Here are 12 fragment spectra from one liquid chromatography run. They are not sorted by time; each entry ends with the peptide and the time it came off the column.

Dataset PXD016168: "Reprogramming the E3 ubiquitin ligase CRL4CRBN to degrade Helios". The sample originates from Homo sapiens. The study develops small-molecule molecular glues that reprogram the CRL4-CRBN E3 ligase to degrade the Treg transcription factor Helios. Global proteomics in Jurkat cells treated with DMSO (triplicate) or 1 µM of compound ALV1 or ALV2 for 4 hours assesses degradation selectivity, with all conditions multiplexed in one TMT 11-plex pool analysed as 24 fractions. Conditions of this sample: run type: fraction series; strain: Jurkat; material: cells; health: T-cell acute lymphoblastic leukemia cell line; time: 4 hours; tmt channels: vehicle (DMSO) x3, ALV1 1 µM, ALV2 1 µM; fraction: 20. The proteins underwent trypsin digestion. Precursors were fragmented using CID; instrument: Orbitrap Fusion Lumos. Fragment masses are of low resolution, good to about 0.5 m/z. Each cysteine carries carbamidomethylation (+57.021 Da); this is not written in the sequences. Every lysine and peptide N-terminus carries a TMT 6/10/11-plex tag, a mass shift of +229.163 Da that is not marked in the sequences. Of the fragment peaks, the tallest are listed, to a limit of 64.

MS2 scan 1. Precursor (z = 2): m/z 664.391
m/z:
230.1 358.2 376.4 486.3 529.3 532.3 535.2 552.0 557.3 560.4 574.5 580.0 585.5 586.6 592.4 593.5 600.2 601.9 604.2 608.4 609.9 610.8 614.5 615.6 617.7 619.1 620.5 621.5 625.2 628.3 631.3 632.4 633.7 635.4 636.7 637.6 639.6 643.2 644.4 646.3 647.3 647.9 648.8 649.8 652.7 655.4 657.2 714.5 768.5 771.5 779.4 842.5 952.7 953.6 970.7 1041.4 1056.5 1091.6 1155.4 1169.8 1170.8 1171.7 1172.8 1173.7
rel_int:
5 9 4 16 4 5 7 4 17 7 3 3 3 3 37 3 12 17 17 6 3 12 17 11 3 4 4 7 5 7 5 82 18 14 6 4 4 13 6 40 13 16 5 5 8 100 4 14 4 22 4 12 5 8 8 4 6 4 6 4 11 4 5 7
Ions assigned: [(358.2, "b1"), (376.4, "y1"), (486.3, "b2"), (529.3, "a3"), (557.3, "b3"), (560.4, "y3"), (614.5, "b4"), (655.4, "precursor-H2O(2+)"), (714.5, "y5"), (768.5, "b6"), (771.5, "y6"), (842.5, "y7"), (953.6, "y8-NH3"), (970.7, "y8")]
Call: QQAGPGPSK (prob. 99%)
tR = 16.6 min

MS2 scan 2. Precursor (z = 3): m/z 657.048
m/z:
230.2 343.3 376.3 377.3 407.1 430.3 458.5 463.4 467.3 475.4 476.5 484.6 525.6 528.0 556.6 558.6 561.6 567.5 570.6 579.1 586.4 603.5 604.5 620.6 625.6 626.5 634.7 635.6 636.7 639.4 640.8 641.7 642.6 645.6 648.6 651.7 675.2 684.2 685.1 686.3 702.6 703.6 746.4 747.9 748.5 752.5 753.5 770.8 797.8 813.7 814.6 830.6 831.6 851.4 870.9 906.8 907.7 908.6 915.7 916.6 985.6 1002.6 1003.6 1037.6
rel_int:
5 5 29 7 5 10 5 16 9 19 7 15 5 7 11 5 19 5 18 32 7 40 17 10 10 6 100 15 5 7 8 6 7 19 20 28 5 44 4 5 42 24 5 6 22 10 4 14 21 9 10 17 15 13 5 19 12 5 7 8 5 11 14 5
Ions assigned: [(343.3, "b1"), (376.3, "y1"), (377.3, "y1 iso1"), (430.3, "b2"), (475.4, "y2"), (476.5, "y2 iso1"), (484.6, "y6(2+)"), (528.0, "y7(2+)"), (561.6, "b8-H2O(2+)"), (570.6, "b8(2+)"), (586.4, "y3-NH3"), (603.5, "y3"), (604.5, "y3 iso1"), (625.6, "b9-H2O(2+)"), (634.7, "b9(2+)"), (684.2, "b10(2+)"), (702.6, "y4"), (703.6, "y4 iso1"), (747.9, "b11(2+)"), (752.5, "b5"), (753.5, "b5 iso1"), (770.8, "y11(2+)"), (797.8, "b12(2+)"), (830.6, "y5"), (915.7, "b6"), (985.6, "b7-NH3"), (1002.6, "b7")]
Call: LSPPQYSHQVQVK (prob. 99%)
tR = 71.6 min

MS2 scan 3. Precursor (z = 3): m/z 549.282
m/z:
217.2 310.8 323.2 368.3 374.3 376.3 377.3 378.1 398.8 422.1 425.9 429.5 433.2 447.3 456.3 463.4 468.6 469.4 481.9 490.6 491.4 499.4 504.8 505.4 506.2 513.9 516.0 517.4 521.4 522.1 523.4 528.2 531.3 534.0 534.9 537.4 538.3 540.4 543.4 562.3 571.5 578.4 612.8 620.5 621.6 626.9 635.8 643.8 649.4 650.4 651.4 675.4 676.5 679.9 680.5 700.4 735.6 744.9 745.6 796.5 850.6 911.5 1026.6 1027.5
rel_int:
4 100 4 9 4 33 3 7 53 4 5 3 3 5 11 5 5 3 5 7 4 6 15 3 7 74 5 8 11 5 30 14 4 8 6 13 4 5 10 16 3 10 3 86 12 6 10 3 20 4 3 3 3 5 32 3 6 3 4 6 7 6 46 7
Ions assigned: [(310.8, "y3(2+)"), (368.3, "y4(2+)"), (374.3, "b2"), (376.3, "y1"), (377.3, "y1 iso1"), (398.8, "b6(2+)"), (425.9, "y5(2+)"), (456.3, "b7(2+)"), (499.4, "y6(2+)"), (504.8, "b8-H2O(2+)"), (513.9, "b8(2+)"), (521.4, "b3"), (523.4, "y2"), (543.4, "precursor-H2O(3+)"), (562.3, "b9(2+)"), (578.4, "b4"), (620.5, "y3"), (621.6, "y3 iso1"), (635.8, "b10(2+)"), (649.4, "b5"), (650.4, "b5 iso1"), (680.5, "y10(2+)"), (735.6, "y4"), (796.5, "b6"), (850.6, "y5"), (911.5, "b7"), (1026.6, "b8"), (1027.5, "b8 iso1")]
Call: GSFGAM(+15.99)DDPFK (prob. 99%)
tR = 103.3 min

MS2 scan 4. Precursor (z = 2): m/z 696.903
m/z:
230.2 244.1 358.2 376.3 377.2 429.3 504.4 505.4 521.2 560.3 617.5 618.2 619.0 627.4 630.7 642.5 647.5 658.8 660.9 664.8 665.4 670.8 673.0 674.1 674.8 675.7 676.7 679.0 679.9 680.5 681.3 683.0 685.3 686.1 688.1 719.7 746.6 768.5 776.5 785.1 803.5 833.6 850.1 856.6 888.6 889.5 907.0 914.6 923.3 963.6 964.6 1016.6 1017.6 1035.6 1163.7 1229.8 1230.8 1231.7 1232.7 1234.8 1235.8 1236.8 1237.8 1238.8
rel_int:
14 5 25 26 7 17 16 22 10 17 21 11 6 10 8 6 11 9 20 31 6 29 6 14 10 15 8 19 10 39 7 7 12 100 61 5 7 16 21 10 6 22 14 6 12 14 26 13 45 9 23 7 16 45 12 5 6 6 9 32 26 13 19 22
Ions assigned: [(358.2, "b1"), (376.3, "y1"), (377.2, "y1 iso1"), (429.3, "b2"), (504.4, "y2"), (560.3, "b3"), (617.5, "y3"), (647.5, "b4"), (688.1, "precursor-H2O(2+)"), (746.6, "y4"), (776.5, "b5"), (833.6, "y5"), (889.5, "b6"), (964.6, "y6"), (1017.6, "b7"), (1035.6, "y7")]
Call: QAMSELQK (prob. 99%)
tR = 54.4 min

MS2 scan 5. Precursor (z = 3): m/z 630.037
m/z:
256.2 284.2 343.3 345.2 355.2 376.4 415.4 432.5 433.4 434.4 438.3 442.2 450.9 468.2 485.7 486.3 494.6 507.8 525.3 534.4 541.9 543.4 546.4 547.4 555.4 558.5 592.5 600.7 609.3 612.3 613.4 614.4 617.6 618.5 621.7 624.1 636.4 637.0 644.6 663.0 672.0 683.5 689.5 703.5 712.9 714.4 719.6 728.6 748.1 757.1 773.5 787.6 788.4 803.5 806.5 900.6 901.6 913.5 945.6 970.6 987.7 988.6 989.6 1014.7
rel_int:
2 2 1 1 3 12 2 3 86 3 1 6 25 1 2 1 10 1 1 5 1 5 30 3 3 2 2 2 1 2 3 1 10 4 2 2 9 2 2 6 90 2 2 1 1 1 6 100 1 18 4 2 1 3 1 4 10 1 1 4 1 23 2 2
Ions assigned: [(376.4, "y1"), (433.4, "y2"), (434.4, "y2 iso1"), (450.9, "y6(2+)"), (494.6, "y7(2+) or b7(2+)"), (534.4, "b8-H2O(2+)"), (543.4, "b3"), (546.4, "y3"), (547.4, "y3 iso1"), (617.6, "y4"), (618.5, "y4 iso1"), (636.4, "b9(2+)"), (663.0, "b10-H2O(2+)"), (672.0, "b10(2+)"), (719.6, "b11-H2O(2+)"), (728.6, "b11(2+)"), (757.1, "b12(2+)"), (803.5, "y5"), (900.6, "y6"), (901.6, "b6"), (987.7, "y7"), (988.6, "b7"), (989.6, "b7 iso1")]
Call: LVTTEQSPWALGK (prob. 99%)
tR = 156.0 min

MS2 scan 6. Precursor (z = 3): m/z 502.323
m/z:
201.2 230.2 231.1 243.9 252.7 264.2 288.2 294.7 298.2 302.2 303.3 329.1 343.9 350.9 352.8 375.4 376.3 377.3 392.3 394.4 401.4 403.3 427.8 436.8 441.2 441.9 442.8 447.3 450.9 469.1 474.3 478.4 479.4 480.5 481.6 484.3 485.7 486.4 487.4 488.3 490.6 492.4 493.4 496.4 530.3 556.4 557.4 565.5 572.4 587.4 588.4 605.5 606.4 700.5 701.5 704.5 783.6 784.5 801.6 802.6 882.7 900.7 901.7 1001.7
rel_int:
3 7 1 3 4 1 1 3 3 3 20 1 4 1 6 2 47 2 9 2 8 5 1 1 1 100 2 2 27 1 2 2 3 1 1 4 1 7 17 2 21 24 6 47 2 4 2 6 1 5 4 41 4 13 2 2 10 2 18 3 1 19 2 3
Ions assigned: [(303.3, "y3(2+)"), (352.8, "y4(2+)"), (376.3, "y1"), (377.3, "y1 iso1"), (392.3, "b5-H2O(2+)"), (401.4, "b5(2+)"), (403.3, "y5(2+)"), (441.9, "b6-H2O(2+)"), (450.9, "b6(2+) or y6-H2O(2+)"), (474.3, "b2"), (486.4, "y2-H2O"), (487.4, "y2-NH3"), (488.3, "y2-NH3 iso1"), (492.4, "b7-H2O(2+)"), (496.4, "precursor-H2O(3+)"), (556.4, "b8-H2O(2+)"), (565.5, "b8(2+)"), (605.5, "y3"), (606.4, "y3 iso1"), (700.5, "b4"), (701.5, "b4 iso1"), (704.5, "y4"), (783.6, "b5-H2O"), (784.5, "b5-H2O iso1"), (801.6, "b5"), (802.6, "b5 iso1"), (900.7, "b6"), (901.7, "b6 iso1"), (1001.7, "b7")]
Call: LMILTVTQK (prob. 99%)
tR = 172.9 min

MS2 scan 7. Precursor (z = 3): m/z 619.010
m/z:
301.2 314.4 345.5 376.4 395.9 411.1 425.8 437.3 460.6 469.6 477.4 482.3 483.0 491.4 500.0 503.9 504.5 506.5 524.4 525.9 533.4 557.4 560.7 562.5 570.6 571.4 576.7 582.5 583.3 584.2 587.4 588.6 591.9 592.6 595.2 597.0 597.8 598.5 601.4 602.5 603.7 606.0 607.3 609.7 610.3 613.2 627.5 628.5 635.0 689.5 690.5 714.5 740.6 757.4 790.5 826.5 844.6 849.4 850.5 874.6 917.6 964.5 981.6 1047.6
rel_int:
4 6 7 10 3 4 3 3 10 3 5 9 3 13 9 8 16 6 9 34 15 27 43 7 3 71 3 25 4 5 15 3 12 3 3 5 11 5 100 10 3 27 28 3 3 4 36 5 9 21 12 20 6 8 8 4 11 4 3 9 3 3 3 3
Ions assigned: [(301.2, "y3(2+)"), (376.4, "y1"), (482.3, "b7-H2O(2+)"), (491.4, "b7(2+)"), (504.5, "y2"), (506.5, "y6(2+)"), (571.4, "b8(2+)"), (587.4, "b3"), (588.6, "b3 iso1"), (601.4, "y3"), (602.5, "y3 iso1"), (635.0, "y9(2+)"), (714.5, "y4"), (826.5, "b6-H2O"), (844.6, "b6"), (874.6, "y5"), (981.6, "b7")]
Call: IEDVASHCLPQK (prob. 99%)
tR = 77.6 min

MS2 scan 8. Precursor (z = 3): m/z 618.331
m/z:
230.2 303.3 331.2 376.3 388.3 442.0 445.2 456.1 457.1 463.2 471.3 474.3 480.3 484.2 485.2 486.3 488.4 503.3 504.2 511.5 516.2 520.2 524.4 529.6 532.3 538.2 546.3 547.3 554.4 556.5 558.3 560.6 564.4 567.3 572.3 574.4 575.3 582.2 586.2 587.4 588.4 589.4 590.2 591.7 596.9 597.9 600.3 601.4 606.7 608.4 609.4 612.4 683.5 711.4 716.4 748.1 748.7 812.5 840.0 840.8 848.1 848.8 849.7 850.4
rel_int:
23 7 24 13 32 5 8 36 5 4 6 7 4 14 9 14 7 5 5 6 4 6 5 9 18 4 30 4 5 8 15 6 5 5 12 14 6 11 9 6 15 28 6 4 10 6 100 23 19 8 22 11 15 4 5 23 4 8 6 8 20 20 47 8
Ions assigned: [(331.2, "a1"), (376.3, "y1"), (445.2, "b7-H2O(2+)"), (456.1, "y11(3+)"), (488.4, "b2"), (532.3, "y2"), (546.3, "y8(2+)"), (589.4, "y9(2+)"), (612.4, "precursor-H2O(3+)"), (683.5, "y11(2+)"), (716.4, "y4-NH3"), (748.1, "y12(2+)"), (850.4, "b6")]
Call: EESTSSGNVSNRK (prob. 99%)
tR = 10.5 min

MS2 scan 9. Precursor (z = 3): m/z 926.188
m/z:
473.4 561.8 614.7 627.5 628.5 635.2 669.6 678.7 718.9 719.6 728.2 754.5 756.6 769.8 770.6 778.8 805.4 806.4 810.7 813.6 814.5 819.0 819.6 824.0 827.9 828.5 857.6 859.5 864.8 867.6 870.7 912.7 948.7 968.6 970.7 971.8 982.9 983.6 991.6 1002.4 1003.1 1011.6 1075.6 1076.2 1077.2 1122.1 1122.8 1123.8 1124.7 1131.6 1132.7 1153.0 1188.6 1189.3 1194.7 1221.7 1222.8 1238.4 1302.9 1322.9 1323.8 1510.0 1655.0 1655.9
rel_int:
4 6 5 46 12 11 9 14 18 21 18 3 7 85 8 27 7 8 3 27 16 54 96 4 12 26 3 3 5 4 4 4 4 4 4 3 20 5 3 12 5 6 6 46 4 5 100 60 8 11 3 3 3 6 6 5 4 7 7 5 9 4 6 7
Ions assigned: [(473.4, "y2"), (627.5, "y4"), (628.5, "y4 iso1"), (635.2, "b9(2+)"), (678.7, "b10(2+)"), (718.9, "b11-H2O(2+)"), (728.2, "b11(2+)"), (754.5, "b5"), (756.6, "y5"), (769.8, "b12-H2O(2+)"), (778.8, "b12(2+)"), (813.6, "y6"), (814.5, "y6 iso1"), (819.0, "b13-H2O(2+)"), (827.9, "b13(2+)"), (867.6, "b6"), (912.7, "y7"), (968.6, "b7"), (982.9, "b16(2+)"), (1002.4, "b17-H2O(2+)"), (1075.6, "b18(2+)"), (1122.8, "y9"), (1123.8, "y9 iso1"), (1131.6, "b8"), (1132.7, "b8 iso1"), (1221.7, "y10"), (1222.8, "y10 iso1"), (1322.9, "y11"), (1655.0, "b13"), (1655.9, "b13 iso1")]
Call: CPGPIITYHSVTVPLVGEPGPK (prob. 99%)
tR = 167.8 min

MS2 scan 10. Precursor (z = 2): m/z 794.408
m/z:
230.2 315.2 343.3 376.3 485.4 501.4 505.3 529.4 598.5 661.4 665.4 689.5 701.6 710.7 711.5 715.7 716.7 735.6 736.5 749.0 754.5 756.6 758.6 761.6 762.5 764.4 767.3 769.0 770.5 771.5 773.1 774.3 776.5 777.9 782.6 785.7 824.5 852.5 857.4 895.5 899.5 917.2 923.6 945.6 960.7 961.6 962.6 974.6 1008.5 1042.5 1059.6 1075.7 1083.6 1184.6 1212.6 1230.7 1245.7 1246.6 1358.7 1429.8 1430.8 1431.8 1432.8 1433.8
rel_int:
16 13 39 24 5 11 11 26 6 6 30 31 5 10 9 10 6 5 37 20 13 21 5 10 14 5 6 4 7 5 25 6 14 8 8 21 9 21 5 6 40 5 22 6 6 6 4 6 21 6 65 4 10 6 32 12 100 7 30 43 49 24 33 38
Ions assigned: [(315.2, "a1"), (343.3, "b1"), (376.3, "y1"), (501.4, "a2"), (505.3, "y2"), (529.4, "b2"), (661.4, "a3"), (665.4, "y3"), (689.5, "b3"), (736.5, "y4"), (785.7, "precursor-H2O(2+)"), (824.5, "a4"), (852.5, "b4"), (895.5, "a5"), (899.5, "y5"), (923.6, "b5"), (1042.5, "y6-NH3"), (1059.6, "y6"), (1083.6, "b6"), (1184.6, "a7"), (1212.6, "b7"), (1245.7, "y7"), (1246.6, "y7 iso1")]
Call: LWCYACEK (prob. 99%)
tR = 121.9 min

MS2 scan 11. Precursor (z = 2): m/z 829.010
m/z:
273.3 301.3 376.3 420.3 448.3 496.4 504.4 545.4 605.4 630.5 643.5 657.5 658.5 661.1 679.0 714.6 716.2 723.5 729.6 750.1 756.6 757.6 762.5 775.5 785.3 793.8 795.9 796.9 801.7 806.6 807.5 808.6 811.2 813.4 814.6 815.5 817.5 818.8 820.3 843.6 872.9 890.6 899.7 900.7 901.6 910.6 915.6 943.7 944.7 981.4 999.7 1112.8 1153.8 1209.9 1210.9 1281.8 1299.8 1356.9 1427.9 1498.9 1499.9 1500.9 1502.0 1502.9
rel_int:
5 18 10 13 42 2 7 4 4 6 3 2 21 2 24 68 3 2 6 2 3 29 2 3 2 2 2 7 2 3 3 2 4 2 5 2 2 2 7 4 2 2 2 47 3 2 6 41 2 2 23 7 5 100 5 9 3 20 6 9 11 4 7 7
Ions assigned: [(273.3, "a1"), (301.3, "b1"), (376.3, "y1"), (420.3, "a2"), (448.3, "b2"), (504.4, "y2"), (545.4, "b3"), (605.4, "y9(2+)"), (630.5, "a4"), (658.5, "b4"), (679.0, "y10(2+)"), (714.6, "y4"), (729.6, "a5"), (757.6, "b5"), (814.6, "b6"), (815.5, "b6 iso1"), (843.6, "y5"), (900.7, "y6"), (901.6, "y6 iso1"), (915.6, "a7"), (943.7, "b7"), (944.7, "b7 iso1"), (999.7, "y7"), (1112.8, "y8"), (1153.8, "b9"), (1209.9, "y9"), (1210.9, "y9 iso1"), (1281.8, "b10"), (1356.9, "y10")]
Call: AFPIVGEPLQK (prob. 99%)
tR = 160.2 min

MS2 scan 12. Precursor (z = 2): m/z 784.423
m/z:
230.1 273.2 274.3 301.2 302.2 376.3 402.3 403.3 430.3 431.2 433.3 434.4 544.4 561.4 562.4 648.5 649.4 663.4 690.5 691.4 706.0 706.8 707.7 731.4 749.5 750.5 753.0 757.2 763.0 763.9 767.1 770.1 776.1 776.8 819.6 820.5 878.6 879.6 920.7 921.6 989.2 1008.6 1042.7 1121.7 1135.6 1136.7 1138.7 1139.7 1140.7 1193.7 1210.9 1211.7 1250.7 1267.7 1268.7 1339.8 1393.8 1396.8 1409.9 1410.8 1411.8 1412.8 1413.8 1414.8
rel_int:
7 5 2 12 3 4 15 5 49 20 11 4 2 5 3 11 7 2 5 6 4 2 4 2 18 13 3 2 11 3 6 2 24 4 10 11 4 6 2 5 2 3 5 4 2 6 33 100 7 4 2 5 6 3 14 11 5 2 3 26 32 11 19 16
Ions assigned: [(273.2, "a1"), (301.2, "b1"), (376.3, "y1"), (402.3, "a2"), (430.3, "b2"), (433.3, "y2"), (434.4, "y2 iso1"), (544.4, "y3-NH3"), (561.4, "y3"), (648.5, "y4"), (690.5, "b4"), (731.4, "y5-H2O"), (749.5, "y5"), (819.6, "b5"), (878.6, "y6"), (1121.7, "y8-NH3"), (1135.6, "b8"), (1138.7, "y8"), (1250.7, "y9-NH3"), (1267.7, "y9")]
Call: AEPYETSQGK (prob. 99%)
tR = 28.9 min